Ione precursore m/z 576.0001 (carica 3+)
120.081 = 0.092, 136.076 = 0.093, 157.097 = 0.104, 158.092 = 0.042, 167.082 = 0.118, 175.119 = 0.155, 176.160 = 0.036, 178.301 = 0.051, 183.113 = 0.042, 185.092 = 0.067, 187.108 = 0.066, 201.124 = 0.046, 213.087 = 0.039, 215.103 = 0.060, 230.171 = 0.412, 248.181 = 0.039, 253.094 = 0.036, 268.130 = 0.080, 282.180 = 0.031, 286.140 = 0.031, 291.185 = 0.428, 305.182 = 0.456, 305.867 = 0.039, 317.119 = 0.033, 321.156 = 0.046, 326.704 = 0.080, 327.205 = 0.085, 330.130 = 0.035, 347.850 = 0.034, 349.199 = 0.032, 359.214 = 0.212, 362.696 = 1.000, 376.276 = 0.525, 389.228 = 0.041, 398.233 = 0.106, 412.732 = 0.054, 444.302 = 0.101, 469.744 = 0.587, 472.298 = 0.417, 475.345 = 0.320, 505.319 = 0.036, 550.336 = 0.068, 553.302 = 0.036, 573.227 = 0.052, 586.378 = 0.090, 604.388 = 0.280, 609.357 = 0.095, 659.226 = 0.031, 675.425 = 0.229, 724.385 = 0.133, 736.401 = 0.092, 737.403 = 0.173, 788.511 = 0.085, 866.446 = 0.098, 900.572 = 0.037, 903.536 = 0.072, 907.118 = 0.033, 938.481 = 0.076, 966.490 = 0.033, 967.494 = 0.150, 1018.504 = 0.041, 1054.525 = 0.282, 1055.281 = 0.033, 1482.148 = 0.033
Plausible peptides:
  [TMT6plex]-ELHDVDLAEVK[TMT6plex] [very high]
Error: +4.1 ppm
Intensity explained: 62%
Bond coverage: 10 of 10
Taxon: Mus musculus
Precursor neutral mass: 1724.978 Da
Residues whose order the peaks leave open: none
Explained peaks: 187.108 is int(DV-CO); 215.103 is int(DV); 230.171 is cleaved tag; 253.094 is int(HD); 305.182 is b3²⁺; 330.130 is int(DVD); 359.214 is b1; 362.696 is b4²⁺; 376.276 is y1; 444.302 is a2; 469.744 is b6²⁺; 472.298 is b2; 475.345 is y2; 586.378 is y3-H2O; 604.388 is y3; 609.357 is b3; 675.425 is y4; 724.385 is b4; 788.511 is y5; 903.536 is y6; 938.481 is b6

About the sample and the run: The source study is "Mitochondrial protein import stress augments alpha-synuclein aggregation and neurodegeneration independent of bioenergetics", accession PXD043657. The specimen is from Mus musculus. Sample conditions: material: spinal cord, Triton X-100 insoluble fraction; extract: 0.5% Triton X-100 insoluble fraction. Protease for the digest: trypsin. What were the spectra measured on? Orbitrap Fusion Lumos.